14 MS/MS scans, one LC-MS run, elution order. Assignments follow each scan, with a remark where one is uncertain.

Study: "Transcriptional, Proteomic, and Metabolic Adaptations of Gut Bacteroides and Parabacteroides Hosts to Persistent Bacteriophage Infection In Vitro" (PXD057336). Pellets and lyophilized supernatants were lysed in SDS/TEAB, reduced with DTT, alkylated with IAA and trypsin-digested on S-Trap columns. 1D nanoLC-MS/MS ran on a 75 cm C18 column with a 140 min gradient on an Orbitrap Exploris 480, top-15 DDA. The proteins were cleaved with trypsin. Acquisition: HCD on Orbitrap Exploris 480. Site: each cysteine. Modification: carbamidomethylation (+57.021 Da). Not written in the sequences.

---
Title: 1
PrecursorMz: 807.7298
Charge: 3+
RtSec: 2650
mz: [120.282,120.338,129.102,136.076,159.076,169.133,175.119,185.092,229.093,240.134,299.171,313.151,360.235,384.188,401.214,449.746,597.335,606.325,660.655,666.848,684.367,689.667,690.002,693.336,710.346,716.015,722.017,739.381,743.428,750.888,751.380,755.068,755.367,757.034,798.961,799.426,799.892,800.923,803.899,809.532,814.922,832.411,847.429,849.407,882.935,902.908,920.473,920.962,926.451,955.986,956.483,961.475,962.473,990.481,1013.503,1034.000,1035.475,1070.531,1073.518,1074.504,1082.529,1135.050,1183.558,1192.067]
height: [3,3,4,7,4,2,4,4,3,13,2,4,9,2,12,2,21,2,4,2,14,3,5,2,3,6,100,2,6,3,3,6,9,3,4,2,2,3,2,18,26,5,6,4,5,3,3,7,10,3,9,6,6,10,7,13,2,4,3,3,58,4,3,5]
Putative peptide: ASVPSGASTGEHEALELRDGD(-h2o)KGR
Match confidence: 0.40
Alternative assignments: ASVPSGASTGEHEALELRD(-h2o)GDKGR (prob. 0.40)
Annotated peaks, assuming the first:
b2: 159.08
y1: 175.12
b3-18: 240.13
internal PSGA: 313.15
y3: 360.24
y8(2+): 449.75
y11(2+): 606.33
y21(3+): 722.02
y13(2+): 739.38
y14(2+): 803.90
y15(2+): 832.41
y16(2+): 882.94
y17(2+): 926.45
y19(2+): 990.48
y20(2+): 1034.00
y21-18(2+): 1073.52
y21(2+): 1082.53

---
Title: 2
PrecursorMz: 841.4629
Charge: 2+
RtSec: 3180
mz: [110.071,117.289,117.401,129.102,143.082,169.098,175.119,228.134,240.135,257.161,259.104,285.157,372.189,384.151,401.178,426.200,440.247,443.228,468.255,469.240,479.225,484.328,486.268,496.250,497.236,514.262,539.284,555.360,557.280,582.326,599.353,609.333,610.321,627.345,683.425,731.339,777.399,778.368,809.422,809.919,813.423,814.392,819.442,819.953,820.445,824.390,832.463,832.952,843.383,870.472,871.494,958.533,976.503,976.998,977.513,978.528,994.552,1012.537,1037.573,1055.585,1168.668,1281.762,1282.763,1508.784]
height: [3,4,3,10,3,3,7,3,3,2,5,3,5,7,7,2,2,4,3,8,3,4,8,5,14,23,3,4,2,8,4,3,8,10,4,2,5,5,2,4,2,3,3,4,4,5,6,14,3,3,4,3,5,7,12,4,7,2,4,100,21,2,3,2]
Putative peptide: no peptide assigned

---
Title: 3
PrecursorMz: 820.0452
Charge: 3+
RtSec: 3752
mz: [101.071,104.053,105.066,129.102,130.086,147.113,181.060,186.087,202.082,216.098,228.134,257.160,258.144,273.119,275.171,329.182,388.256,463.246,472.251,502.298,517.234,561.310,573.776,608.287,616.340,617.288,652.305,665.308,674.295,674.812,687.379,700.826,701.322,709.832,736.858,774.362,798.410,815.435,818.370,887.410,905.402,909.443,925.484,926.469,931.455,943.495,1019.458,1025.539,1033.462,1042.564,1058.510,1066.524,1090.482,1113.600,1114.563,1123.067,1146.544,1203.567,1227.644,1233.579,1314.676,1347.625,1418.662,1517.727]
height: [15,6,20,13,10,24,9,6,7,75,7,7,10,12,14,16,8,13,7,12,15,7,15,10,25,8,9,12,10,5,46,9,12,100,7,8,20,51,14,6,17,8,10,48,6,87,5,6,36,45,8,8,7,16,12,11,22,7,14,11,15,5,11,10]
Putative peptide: none found

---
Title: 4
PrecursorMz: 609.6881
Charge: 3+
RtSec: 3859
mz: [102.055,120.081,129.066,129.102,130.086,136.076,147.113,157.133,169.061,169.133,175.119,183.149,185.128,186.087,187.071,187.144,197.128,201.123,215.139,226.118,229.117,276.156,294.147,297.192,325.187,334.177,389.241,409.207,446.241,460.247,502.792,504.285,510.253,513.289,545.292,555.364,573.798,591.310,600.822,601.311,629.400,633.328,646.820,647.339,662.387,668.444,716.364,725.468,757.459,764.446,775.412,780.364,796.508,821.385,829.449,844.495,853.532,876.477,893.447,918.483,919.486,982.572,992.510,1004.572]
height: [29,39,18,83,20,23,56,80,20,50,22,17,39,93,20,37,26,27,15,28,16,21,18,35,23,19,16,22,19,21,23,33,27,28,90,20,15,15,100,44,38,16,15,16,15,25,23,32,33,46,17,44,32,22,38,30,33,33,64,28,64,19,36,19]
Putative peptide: SRIVVLGAGESGAGAAVLAK picked at isotope +1
Match confidence: 0.90
Annotated peaks:
immonium E: 102.06
y1-18: 129.10
y1-17: 130.09
y1: 147.11
y2-17: 201.12
b5: 555.36
y7: 629.40
b6: 668.44
b7: 725.47
y9: 757.46
b8: 796.51
y10: 844.50
b9: 853.53
b10: 982.57

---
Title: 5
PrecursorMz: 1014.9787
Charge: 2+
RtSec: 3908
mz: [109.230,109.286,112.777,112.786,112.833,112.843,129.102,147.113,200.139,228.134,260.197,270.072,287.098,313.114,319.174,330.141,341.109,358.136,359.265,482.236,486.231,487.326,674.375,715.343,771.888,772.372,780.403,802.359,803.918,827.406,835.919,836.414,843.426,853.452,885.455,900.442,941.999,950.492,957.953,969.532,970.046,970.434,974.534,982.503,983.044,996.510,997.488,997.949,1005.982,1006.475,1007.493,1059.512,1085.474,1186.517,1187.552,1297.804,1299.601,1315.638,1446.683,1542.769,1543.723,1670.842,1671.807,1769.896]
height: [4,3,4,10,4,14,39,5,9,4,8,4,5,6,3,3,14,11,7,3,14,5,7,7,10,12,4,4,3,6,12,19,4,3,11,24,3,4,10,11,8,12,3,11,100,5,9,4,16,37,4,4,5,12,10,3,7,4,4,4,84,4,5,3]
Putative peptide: NN(deam)GAKPFLTDCNTLYSGR
Match confidence: 0.99
Annotated peaks:
internal AK: 200.14
b3-17: 270.07
b3: 287.10
y3: 319.17
a4: 330.14
b4-17: 341.11
b4: 358.14
y4: 482.24
b5: 486.23
y13(2+): 772.37
y14-18(2+): 827.41
y14(2+): 836.41
b8: 843.43
y16(2+): 900.44
y17(2+): 957.95
y8: 970.43
precursor-18(2+): 1005.98
precursor-17(2+): 1006.48
b10: 1059.51
y9: 1085.47
y10: 1186.52
y11: 1299.60
y12: 1446.68
y13: 1543.72
y14: 1671.81

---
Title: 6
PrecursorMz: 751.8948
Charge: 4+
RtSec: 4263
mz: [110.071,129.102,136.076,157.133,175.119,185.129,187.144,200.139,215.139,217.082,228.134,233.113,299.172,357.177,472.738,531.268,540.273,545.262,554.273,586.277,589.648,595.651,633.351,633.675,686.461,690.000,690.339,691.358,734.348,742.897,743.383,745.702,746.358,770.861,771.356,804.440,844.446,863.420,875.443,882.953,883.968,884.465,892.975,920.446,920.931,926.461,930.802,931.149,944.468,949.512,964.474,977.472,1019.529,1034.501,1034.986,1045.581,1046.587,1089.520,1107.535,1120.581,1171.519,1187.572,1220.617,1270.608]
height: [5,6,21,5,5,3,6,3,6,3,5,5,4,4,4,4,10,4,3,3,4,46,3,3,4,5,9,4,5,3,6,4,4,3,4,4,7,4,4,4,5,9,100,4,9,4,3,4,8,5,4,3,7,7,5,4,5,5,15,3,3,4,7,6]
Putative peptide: LTN(deam)GKEVNSYIPGEGHNLQEHSIVLVR
Match confidence: 0.80
Annotated peaks:
immonium H: 110.07
immonium Y: 136.08
y1: 175.12
a2: 187.14
internal NL-28: 200.14
b2: 215.14
internal TN(deam): 217.08
internal NL: 228.13
b9(2+): 472.74
b10-18(2+): 545.26
b10(2+): 554.27
y16(3+): 595.65
y17(3+): 633.35
y6: 686.46
y13-17(2+): 742.90
b7: 743.38
y15(2+): 844.45
y16-18(2+): 883.97
y16-17(2+): 884.47
y16(2+): 892.98
b9-18: 926.46
y25(3+): 930.80
b9: 944.47
y17(2+): 949.51
b10-18: 1089.52
b10: 1107.54
b11: 1220.62

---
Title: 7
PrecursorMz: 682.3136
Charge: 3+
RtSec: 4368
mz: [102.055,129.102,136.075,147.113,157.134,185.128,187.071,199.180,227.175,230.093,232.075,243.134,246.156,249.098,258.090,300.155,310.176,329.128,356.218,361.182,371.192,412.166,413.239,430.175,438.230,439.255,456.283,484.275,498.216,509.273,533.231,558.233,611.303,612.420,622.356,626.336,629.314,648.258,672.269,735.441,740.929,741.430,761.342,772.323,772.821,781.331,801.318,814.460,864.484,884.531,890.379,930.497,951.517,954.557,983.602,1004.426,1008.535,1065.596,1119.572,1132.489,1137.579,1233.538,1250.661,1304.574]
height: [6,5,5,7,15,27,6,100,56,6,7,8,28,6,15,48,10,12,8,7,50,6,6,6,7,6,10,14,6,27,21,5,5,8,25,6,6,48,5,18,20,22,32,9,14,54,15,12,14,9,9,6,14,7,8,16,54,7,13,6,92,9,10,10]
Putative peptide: ADIALPCATQNELN(deam)GDDAR
Match confidence: 0.99
Annotated peaks:
immonium E: 102.06
b2: 187.07
y4-17(2+): 230.09
y2: 246.16
b3: 300.16
internal PCA: 329.13
y3: 361.18
b4: 371.19
internal DIAL: 413.24
internal PCAT: 430.18
a5: 456.28
b5: 484.28
y5: 533.23
y10-17(2+): 558.23
y6: 648.26
y7: 761.34
y14-18(2+): 772.32
y14-17(2+): 772.82
y14(2+): 781.33
y8: 890.38
y9: 1004.43
y10: 1132.49
y11: 1233.54
y12: 1304.57

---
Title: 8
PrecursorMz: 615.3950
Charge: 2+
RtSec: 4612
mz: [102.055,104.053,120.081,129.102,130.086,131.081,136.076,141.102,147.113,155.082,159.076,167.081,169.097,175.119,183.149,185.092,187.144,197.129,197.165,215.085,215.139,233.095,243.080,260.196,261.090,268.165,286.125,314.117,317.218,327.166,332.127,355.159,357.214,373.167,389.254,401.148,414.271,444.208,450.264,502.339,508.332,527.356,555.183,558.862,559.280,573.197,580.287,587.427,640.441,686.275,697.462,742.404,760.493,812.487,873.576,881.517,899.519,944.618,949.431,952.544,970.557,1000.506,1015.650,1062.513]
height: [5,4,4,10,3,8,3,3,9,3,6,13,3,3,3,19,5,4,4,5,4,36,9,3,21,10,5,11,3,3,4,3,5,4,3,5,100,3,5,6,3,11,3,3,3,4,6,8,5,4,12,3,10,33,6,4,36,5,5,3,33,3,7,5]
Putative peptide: LTAAITTVLAKK
Match confidence: 0.90
Annotated peaks:
y1-18: 129.10
y1-17: 130.09
y1: 147.11
a2: 187.14
b2-18: 197.13
b2: 215.14
b3-18: 268.17
b4: 357.21
y10(2+): 508.33
y7: 760.49
y8: 873.58
y9: 944.62
y10: 1015.65

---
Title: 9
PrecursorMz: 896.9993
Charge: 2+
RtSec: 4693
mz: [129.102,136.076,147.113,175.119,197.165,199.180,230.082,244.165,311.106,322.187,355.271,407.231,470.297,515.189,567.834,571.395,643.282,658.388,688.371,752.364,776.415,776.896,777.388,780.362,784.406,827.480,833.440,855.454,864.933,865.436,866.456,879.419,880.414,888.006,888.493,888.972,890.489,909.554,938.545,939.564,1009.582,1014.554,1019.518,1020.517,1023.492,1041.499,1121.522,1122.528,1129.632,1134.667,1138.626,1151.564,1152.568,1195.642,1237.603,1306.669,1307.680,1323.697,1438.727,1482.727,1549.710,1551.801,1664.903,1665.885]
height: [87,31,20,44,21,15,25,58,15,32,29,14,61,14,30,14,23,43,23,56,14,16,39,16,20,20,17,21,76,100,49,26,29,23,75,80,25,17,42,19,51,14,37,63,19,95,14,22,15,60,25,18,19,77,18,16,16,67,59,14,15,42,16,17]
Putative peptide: KLLDQGEAGD(-h2o)NVGLLLR
Match confidence: 0.85
Annotated peaks:
y1: 175.12
b3: 355.27
b4: 470.30
y5: 571.40
y15(2+): 776.42
b7: 784.41
b8: 855.45
precursor-18(2+): 888.01
precursor-17(2+): 888.49
y9: 938.55
y10: 1009.58
y11: 1138.63
y12: 1195.64
y13-17: 1306.67
y13-17 M+1: 1307.68
y13: 1323.70
y14: 1438.73
y15: 1551.80
y16: 1664.90

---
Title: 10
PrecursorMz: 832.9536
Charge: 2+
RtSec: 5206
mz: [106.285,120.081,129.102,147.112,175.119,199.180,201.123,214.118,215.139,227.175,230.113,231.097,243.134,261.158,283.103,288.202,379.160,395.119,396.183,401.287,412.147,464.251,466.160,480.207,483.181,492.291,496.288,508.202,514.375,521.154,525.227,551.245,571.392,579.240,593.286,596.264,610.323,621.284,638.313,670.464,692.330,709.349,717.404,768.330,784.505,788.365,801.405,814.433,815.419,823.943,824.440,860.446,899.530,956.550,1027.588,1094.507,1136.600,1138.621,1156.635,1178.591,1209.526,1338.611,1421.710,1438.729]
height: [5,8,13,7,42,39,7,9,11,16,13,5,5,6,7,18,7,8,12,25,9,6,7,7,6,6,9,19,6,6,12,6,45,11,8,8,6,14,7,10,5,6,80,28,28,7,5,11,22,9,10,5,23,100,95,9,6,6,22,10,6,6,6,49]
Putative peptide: LLD(-h2o)QGEAGDNVGLLLR
Match confidence: 0.80
Annotated peaks:
y1: 175.12
a2: 199.18
internal NV: 214.12
b2: 227.18
internal D(-h2o)QG: 283.10
y2: 288.20
y3: 401.29
internal D(-h2o)QGE: 412.15
y4: 514.38
y5: 571.39
a6: 610.32
b6-17: 621.28
b6: 638.31
y6: 670.46
b7-17: 692.33
b7: 709.35
y7: 784.51
precursor-18(2+): 823.94
precursor-17(2+): 824.44
y8: 899.53
y9: 956.55
y10: 1027.59
b11: 1094.51
y11-18: 1138.62
y11: 1156.64
y14-17: 1421.71
y14: 1438.73

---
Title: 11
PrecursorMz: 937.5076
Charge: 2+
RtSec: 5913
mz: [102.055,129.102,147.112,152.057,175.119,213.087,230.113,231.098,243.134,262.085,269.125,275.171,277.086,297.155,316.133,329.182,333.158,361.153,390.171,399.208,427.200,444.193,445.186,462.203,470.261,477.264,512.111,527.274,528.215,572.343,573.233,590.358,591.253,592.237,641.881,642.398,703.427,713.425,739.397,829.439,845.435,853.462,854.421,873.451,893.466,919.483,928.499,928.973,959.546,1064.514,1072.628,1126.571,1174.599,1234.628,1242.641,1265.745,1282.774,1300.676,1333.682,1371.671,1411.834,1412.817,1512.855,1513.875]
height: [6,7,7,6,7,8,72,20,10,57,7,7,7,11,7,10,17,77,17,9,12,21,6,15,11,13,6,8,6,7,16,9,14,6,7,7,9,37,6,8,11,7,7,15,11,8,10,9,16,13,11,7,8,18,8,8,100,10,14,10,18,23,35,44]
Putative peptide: M(ox)NVTEPIINAALLGTATK picked at isotope +1
Match confidence: 0.99
Annotated peaks:
immonium E: 102.06
y1-18: 129.10
y1: 147.11
internal TE-18: 213.09
internal GTA: 230.11
internal TE: 231.10
b2: 262.09
b3-64: 297.16
a3: 333.16
b3: 361.15
b4-18: 444.19
b4: 462.20
y5: 477.26
y6-18: 572.34
b5-18: 573.23
y6: 590.36
b5: 591.25
y13(2+): 641.88
y7: 703.43
precursor-17(2+): 928.50
y10: 959.55
y11: 1072.63
y13-17: 1265.75
y13: 1282.77
y14: 1411.83
y15: 1512.86

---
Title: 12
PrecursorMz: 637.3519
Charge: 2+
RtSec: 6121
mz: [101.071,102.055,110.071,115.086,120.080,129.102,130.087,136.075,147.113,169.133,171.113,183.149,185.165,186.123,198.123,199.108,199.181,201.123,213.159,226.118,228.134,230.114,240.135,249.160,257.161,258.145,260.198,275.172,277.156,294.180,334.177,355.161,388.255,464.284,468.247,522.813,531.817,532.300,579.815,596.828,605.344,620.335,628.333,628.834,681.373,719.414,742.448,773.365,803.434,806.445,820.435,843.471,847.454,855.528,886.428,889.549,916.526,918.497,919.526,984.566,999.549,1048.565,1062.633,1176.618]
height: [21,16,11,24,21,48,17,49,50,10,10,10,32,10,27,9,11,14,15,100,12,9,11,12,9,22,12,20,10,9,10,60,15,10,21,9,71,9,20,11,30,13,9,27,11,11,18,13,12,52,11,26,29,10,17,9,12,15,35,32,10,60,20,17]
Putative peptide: PQEISAM(ox)ILQK
Match confidence: 0.90
Annotated peaks:
immonium Q: 101.07
immonium E: 102.06
y1-18: 129.10
y1-17: 130.09
y1: 147.11
a2: 198.12
internal IS: 201.12
b2: 226.12
y2-18: 257.16
y2-17: 258.15
y2: 275.17
b3: 355.16
y3: 388.26
b4: 468.25
y10-18(2+): 579.82
precursor-64(2+): 605.34
precursor-18(2+): 628.33
precursor-17(2+): 628.83
y6: 719.41
y7-64: 742.45
y7: 806.45
y8-64: 855.53
b8: 886.43
y8: 919.53
y9-64: 984.57
y9: 1048.57
y10: 1176.62

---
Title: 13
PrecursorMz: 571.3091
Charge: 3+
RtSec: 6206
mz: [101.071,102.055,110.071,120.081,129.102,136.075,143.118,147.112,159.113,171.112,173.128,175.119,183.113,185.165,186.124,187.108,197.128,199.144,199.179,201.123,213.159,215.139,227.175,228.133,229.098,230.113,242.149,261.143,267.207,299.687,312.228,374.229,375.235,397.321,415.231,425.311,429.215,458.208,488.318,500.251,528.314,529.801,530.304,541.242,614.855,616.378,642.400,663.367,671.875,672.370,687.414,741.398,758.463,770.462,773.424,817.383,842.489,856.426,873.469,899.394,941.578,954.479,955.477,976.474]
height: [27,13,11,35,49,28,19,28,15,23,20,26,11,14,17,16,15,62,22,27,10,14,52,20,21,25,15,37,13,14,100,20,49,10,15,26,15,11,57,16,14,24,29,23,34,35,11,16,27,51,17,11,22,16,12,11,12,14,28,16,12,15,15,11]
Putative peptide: CILN(-nh3)GLGKDAAQIISR
Match confidence: 0.70
Annotated peaks:
immonium Q: 101.07
y1: 175.12
internal GLG: 228.13
y5-18(2+): 299.69
y3: 375.24
y4: 488.32
y10(2+): 529.80
y10(2+) M+1: 530.30
b5: 541.24
y12(2+): 614.86
y5: 616.38
y13(2+): 663.37
y6: 687.41
y8: 873.47
b9: 954.48
b9 M+1: 955.48

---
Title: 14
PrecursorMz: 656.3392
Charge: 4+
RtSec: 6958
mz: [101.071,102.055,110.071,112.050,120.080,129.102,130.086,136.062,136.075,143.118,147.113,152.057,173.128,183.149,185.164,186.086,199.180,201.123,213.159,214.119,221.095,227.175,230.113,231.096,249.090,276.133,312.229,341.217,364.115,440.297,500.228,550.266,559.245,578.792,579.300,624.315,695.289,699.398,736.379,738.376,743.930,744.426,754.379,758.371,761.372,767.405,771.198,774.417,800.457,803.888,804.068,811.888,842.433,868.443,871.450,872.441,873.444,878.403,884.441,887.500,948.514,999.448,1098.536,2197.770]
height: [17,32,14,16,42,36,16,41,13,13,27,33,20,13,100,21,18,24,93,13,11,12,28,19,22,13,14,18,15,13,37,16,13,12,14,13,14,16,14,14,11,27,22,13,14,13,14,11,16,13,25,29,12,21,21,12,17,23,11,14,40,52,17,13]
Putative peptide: VLNDKFGILDGLM(diox)TTVHSTTATQK
Match confidence: 0.35
Annotated peaks:
immonium Q: 101.07
immonium H: 110.07
immonium F: 120.08
y1-18: 129.10
y1-17: 130.09
y1: 147.11
a2: 185.16
b2: 213.16
y7: 736.38
y14(2+): 754.38
b7: 774.42
y22(3+): 804.07
y15(2+): 811.89
y16(2+): 868.44
y8: 873.44
b8: 887.50